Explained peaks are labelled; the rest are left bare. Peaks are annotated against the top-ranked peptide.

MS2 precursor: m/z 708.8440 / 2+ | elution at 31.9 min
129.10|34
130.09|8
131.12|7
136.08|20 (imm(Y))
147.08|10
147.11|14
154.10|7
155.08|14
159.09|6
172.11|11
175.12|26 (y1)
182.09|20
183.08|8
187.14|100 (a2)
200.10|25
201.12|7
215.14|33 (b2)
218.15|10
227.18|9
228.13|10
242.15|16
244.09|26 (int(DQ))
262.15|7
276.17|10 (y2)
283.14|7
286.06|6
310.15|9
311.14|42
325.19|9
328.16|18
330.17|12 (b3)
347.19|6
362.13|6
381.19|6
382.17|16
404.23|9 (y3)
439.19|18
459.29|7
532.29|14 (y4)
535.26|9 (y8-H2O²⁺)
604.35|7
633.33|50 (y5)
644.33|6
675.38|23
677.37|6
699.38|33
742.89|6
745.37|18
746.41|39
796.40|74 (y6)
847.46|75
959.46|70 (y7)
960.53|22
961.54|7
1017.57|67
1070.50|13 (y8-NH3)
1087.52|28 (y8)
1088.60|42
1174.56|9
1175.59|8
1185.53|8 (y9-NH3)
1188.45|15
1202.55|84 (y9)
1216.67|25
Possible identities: {"TLDQYYTQQTR": "very strong"}
PTMs: none; Calculated mass: 1415.6681 Da; Precursor mass error: +3.8 ppm; Matched intensity: 43%; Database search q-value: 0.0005

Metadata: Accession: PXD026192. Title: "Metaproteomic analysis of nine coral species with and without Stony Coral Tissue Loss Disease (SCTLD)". Experimental condition: organism: Pseudodiploria clivosa; material: coral nubbin (tissue with skeleton). Cleavage enzyme: trypsin. The data come from Orbitrap Fusion Lumos.